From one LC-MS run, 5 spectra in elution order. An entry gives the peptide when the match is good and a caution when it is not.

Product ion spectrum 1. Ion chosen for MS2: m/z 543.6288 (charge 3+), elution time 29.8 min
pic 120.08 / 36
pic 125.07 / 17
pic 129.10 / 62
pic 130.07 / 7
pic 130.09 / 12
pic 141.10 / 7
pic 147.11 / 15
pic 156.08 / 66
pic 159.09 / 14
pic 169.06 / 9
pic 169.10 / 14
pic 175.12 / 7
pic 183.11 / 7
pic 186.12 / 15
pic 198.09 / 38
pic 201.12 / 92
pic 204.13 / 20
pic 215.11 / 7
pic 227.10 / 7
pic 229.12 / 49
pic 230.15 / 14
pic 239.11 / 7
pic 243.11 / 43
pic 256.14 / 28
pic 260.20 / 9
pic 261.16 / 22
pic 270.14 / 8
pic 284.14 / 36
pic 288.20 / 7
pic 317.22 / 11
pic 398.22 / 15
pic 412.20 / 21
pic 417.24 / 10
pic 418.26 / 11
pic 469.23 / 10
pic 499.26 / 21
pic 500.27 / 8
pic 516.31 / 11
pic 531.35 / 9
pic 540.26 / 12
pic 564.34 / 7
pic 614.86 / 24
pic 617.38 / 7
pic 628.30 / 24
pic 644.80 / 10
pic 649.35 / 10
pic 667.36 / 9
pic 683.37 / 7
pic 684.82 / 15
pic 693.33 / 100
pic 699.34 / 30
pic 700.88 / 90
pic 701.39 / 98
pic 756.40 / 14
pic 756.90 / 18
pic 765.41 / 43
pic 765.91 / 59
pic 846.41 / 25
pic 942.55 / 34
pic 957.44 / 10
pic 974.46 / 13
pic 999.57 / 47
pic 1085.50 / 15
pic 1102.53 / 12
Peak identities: no assignments
Candidates, best first: none found
Precursor neutral mass: 1627.865 Da

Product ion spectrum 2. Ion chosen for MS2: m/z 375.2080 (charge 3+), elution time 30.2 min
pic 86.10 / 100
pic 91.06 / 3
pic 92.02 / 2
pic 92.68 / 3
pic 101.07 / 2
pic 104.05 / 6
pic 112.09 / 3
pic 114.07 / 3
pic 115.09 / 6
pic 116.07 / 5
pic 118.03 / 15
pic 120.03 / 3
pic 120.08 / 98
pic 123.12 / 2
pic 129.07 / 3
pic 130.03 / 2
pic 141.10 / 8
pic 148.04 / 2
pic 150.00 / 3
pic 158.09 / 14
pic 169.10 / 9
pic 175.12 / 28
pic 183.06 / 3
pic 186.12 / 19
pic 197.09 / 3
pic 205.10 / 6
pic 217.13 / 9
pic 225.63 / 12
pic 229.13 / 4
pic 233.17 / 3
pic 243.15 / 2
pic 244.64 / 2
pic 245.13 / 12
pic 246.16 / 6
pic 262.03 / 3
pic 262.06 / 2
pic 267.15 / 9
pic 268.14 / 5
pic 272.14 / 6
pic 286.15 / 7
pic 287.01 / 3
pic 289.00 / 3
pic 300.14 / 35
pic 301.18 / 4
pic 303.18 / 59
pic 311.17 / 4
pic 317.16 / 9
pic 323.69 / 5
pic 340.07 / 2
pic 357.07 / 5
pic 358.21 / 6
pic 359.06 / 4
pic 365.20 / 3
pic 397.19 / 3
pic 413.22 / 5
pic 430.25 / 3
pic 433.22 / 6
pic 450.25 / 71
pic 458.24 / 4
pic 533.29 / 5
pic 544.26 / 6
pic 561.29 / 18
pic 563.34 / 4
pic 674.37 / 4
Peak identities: 175.12 -> y1, 246.16 -> y2, 303.18 -> y3, 450.25 -> y4, 225.63 -> y4^2+, 317.16 -> b2, 561.29 -> b4, 674.37 -> b5, 158.09 -> y1-NH3, 229.13 -> y2-NH3, 286.15 -> y3-NH3, 433.22 -> y4-NH3, 300.14 -> b2-NH3, 397.19 -> b3-NH3, 544.26 -> b4-NH3, 272.14 -> b4-H2O^2+, 533.29 -> a4, 101.07 -> int GA-CO, 129.07 -> int GA, 205.10 -> int FG, 217.13 -> int PF-CO, 245.13 -> int PF, 358.21 -> int PFI, 86.10 -> immonium L/I, 104.05 -> immonium M, 112.09 -> immonium R-NH3, 120.08 -> immonium F
Candidates, best first:
#1 (cam)-MKPFIFGAR (prob. 0.45)
#2 MK(cam)PFIFGAR (prob. 0.15)
#3 M(cam)KPFIFGAR (prob. 0.10)
#4 other (prob. 0.30)
Precursor neutral mass: 1122.602 Da

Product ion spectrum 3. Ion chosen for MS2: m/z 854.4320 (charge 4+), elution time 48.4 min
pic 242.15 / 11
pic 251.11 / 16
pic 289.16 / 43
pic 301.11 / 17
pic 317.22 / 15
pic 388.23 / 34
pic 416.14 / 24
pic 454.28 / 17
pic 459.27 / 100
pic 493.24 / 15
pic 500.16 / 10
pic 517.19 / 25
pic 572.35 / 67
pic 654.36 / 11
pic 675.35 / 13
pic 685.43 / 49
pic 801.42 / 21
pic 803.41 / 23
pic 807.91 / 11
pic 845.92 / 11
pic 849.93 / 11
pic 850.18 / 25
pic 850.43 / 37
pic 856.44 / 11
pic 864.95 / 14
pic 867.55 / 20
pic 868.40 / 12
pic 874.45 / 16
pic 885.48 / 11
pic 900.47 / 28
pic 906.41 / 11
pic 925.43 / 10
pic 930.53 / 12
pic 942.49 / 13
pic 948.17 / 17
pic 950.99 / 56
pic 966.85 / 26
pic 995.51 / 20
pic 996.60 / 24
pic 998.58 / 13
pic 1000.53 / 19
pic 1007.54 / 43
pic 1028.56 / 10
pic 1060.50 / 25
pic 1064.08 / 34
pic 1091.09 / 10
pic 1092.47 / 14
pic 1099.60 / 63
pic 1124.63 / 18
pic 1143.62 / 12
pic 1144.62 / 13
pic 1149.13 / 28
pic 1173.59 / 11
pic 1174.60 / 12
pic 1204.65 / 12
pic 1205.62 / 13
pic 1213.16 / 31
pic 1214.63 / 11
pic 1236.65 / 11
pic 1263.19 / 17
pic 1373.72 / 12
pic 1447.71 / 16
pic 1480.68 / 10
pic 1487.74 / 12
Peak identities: 317.22 -> y2, 454.28 -> y3, 654.36 -> y5, 801.42 -> y6, 995.51 -> y8, 1236.65 -> y10, 1373.72 -> y11, 1487.74 -> y12, 864.95 -> y14^2+, 900.47 -> y15^2+, 950.99 -> y16^2+, 1007.54 -> y17^2+, 1064.08 -> y18^2+, 1099.60 -> y19^2+, 1149.13 -> y20^2+, 1213.16 -> y21^2+, 966.85 -> y26^3+, 1000.53 -> y27^3+, 807.91 -> y29^4+, 301.11 -> b3, 416.14 -> b4, 517.19 -> b5, 856.44 -> y14-NH3^2+, 1091.09 -> y19-NH3^2+, 1204.65 -> y21-NH3^2+, 500.16 -> b5-NH3, 849.93 -> p-H2O^4+, 850.18 -> p-NH3^4+, 242.15 -> int QI, 850.43 -> p-NH3^4+ isotope
Candidates, best first:
#1 DANDTGSTEVQVALLTAQINHLQGHFAEHK(ac)K (prob. 0.90)
Cleavages seen: 20 of 30
Precursor neutral mass: 3413.699 Da

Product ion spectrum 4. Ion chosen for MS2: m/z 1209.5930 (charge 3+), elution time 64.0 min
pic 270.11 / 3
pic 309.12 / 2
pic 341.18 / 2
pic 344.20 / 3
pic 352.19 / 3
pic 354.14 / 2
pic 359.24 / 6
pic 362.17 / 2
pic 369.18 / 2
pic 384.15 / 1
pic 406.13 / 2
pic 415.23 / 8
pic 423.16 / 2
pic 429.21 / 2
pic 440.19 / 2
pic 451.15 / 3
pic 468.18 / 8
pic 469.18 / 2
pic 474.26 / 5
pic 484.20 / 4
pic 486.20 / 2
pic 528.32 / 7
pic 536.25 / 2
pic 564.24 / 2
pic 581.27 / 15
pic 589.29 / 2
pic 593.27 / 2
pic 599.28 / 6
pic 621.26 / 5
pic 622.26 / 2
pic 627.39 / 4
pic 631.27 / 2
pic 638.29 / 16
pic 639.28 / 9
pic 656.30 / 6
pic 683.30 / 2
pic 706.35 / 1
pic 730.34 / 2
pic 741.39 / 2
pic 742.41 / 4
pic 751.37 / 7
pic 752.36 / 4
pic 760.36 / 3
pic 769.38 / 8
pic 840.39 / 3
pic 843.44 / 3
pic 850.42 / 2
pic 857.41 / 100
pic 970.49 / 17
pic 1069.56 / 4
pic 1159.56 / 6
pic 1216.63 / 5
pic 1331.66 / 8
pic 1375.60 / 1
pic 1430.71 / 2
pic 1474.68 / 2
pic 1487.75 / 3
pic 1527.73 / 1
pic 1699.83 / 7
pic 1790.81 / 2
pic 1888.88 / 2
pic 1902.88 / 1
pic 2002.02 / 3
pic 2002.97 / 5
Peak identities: 359.24 -> y3, 474.26 -> y4, 589.29 -> y5, 760.36 -> y7, 857.41 -> y8, 429.21 -> y8^2+, 970.49 -> y9, 1069.56 -> y10, 1216.63 -> y11, 1331.66 -> y12, 1487.75 -> y14, 1699.83 -> y16, 850.42 -> y16^2+, 486.20 -> b4, 599.28 -> b5, 656.30 -> b6, 769.38 -> b7, 840.39 -> y8-NH3, 354.14 -> b3-H2O, 468.18 -> b4-H2O, 581.27 -> b5-H2O, 638.29 -> b6-H2O, 751.37 -> b7-H2O, 752.36 -> b7-NH3, 741.39 -> a7, 270.11 -> int PDG, 344.20 -> int PVF, 362.17 -> int VDF, 369.18 -> int PDGV, 384.15 -> int PGND, 415.23 -> int PVFA, 484.20 -> int PDGVD, 528.32 -> int PVFAI, 627.39 -> int PVFAIV, 631.27 -> int PDGVDF
Candidates, best first:
#1 (cam)-EANNLGIPVFAIVDTNSDPDGVDFVIPGNDDAIR (prob. 0.20)
#2 E(cam)ANNLGIPVFAIVDTNSDPDGVDFVIPGNDDAIR (prob. 0.15)
#3 other (prob. 0.65)
Precursor neutral mass: 3625.757 Da

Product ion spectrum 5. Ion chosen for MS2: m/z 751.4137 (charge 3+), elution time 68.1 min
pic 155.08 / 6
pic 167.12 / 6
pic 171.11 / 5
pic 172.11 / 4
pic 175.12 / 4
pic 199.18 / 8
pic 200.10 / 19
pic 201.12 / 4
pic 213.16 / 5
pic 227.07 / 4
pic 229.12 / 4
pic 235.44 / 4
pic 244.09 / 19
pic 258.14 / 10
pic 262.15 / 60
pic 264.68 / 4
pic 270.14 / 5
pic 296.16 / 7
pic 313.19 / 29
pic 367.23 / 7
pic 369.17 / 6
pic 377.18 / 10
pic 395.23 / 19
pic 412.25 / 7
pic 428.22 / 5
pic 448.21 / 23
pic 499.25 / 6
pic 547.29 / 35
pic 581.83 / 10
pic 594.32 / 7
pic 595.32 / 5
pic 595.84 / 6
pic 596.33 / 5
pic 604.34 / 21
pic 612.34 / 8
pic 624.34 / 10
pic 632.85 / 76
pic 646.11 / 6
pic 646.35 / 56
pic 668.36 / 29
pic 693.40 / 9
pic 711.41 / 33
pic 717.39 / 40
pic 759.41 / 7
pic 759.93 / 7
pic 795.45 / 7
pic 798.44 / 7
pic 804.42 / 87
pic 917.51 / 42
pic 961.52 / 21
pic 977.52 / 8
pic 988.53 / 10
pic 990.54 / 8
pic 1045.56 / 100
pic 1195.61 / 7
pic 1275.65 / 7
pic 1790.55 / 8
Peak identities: 175.12 -> y1, 262.15 -> y2, 377.18 -> y3, 448.21 -> y4, 547.29 -> y5, 646.35 -> y6, 717.39 -> y7, 804.42 -> y8, 917.51 -> y9, 988.53 -> y10, 1045.56 -> y11, 200.10 -> b2, 313.19 -> b3, 412.25 -> b4, 612.34 -> b6, 711.41 -> b7, 798.44 -> b8, 604.34 -> b12^2+, 632.85 -> b13^2+, 668.36 -> b14^2+, 961.52 -> y20-H2O^2+, 296.16 -> b3-NH3, 395.23 -> b4-NH3, 594.32 -> b6-H2O, 595.32 -> b6-NH3, 693.40 -> b7-H2O, 990.54 -> b10-H2O, 624.34 -> b13-NH3^2+, 759.41 -> b16-H2O^2+, 172.11 -> a2, 171.11 -> int VA, 201.12 -> int LS, 213.16 -> int IV, 229.12 -> int EV, 258.14 -> int SAV, 369.17 -> int SE(-h2o)VA
Candidates, best first:
#1 QAIVAEVSE(-h2o)VAKGALSAVVADSR (prob. 0.25)
#2 QAIVAEVS(-h2o)EVAKGALSAVVADSR (prob. 0.10)
#3 other (prob. 0.65)
Precursor neutral mass: 2251.219 Da

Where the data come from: Experimental condition: method: data-dependent acquisition. The proteins were cleaved with trypsin. The technique used to fragment the peptides was HCD.